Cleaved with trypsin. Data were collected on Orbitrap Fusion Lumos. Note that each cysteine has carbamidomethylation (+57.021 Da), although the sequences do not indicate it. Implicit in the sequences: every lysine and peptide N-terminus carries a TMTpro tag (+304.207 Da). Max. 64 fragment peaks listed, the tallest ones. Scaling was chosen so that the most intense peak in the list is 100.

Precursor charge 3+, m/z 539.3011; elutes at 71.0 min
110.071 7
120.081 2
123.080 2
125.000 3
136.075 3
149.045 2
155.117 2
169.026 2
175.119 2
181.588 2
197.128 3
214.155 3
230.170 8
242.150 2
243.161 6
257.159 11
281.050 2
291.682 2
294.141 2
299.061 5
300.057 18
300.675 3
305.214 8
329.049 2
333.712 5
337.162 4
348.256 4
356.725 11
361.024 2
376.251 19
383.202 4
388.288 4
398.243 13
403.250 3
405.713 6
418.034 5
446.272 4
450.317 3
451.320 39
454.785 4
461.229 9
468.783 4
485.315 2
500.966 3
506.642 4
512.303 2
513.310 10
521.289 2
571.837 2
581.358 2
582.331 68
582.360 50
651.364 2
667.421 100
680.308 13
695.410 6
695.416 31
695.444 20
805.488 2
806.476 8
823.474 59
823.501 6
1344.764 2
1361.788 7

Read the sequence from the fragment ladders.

At charge 3+, a precursor m/z of 539.3011 gives a neutral mass of 1614.881 Da.

y-ion ladder, read starting at the C-terminus, from H2O plus a proton (19.018):
y1 451.320: +432.302 = K(+304.21)
y2 582.360: +131.040 = M
y3 695.444: +113.084 = L/I
y4 823.501: +128.057 = Q
Step from the final y ion to the whole peptide (MH+): 792.39 = a gap, left open

b-ion ladder, read starting at the N-terminus, from a single proton (1.007):
b1 376.251: +375.244 = A with the terminal +304.21
b2 513.310: +137.059 = H
b3 680.308: +166.998 = S(+79.97)

The complement of y 823.501 lies 113.09 from b 680.308: L/I

The sequence assigned to this spectrum is AHS[Phospho]IQIMK, and its computed mass is 1614.881 Da. Note that the steps do not separate L from I.

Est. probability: 0.99
Explained peaks: {"451.320": "y1+", "582.360": "y2+", "291.682": "y2++", "695.444": "y3+", "823.501": "y4+", "376.251": "b1+", "513.310": "b2+", "257.159": "b2++", "680.308": "b3+", "461.229": "b5++", "805.488": "y4-H2O+", "806.476": "y4-NH3+", "571.837": "y7-H3PO4++", "582.331": "b3-H3PO4+", "695.416": "b4-H3PO4+", "823.474": "b5-H3PO4+", "468.783": "b6-H3PO4++", "348.256": "a1+", "485.315": "a2+", "506.642": "p-H3PO4+++", "214.155": "IQ-CO internal", "242.150": "IQ internal", "110.071": "Imm-H", "305.214": "whole tag"}